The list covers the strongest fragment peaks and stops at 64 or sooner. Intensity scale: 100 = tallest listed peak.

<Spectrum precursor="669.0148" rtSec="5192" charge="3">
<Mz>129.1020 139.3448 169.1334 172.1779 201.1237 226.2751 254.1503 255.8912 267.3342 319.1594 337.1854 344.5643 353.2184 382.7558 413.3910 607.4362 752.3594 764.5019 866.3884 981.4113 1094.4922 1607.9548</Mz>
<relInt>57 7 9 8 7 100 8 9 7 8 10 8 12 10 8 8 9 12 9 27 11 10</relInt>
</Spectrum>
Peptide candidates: {"VKPVGVLAM[Oxidation]IDDGELDW[Trp->Kynurenin]K": 0.40}
Measured neutral mass: 2004.023 Da
Peak assignments: 129.1020 y1-H2O+; 254.1503 PVG internal; 337.1854 y2+; 353.2184 PVGV internal; 382.7558 b8++; 764.5019 b8+; 866.3884 y7+; 981.4113 y8+; 1094.4922 y9+

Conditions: The study's record names Synechocystis sp. PCC 6803 and Chlamydomonas reinhardtii. Digest: trypsin. Fragmentation: HCD.